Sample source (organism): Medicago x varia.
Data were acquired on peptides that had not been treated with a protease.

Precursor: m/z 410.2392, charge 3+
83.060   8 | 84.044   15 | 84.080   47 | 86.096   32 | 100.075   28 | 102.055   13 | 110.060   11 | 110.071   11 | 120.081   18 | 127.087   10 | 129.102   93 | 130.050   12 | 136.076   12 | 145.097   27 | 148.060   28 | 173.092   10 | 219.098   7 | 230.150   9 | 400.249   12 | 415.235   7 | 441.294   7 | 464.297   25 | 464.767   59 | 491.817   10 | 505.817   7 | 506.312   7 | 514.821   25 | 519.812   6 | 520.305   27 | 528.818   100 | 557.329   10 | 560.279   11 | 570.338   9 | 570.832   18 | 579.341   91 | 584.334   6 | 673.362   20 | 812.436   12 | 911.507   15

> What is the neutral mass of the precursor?
1227.696 Da. Working: subtract the proton mass 1.00728 from the m/z, then multiply by 3.

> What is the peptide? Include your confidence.
#1 ATKVRLGRAGAE (confidence 0.90)

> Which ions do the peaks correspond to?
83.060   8 ? | 84.044   15 immonium E-H2O | 84.080   47 immonium K-NH3 | 86.096   32 immonium L/I | 100.075   28 ? | 102.055   13 immonium E | 110.060   11 ? | 110.071   11 ? | 120.081   18 ? | 127.087   10 ? | 129.102   93 ? | 130.050   12 y1-H2O+ | 136.076   12 ? | 145.097   27 a2+ | 148.060   28 y1+ | 173.092   10 b2+ | 219.098   7 y2+ | 230.150   9 int(TK) | 400.249   12 ? | 415.235   7 y8++ | 441.294   7 ? | 464.297   25 ? | 464.767   59 y9++ | 491.817   10 ? | 505.817   7 b10++ | 506.312   7 ? | 514.821   25 ? | 519.812   6 y10-H2O++ | 520.305   27 y10-NH3++ | 528.818   100 y10++ | 557.329   10 ? | 560.279   11 y6+ | 570.338   9 y11-H2O++ | 570.832   18 y11-NH3++ | 579.341   91 y11++ | 584.334   6 ? | 673.362   20 y7+ | 812.436   12 y8-NH3+ | 911.507   15 y9-NH3+

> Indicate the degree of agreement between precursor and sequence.
The theoretical m/z is 410.2422, which gives an error of -7.3 ppm.

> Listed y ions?
y1, y2, y6, y7, y8, y9, y10 and y11.

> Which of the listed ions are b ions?
b2 and b10.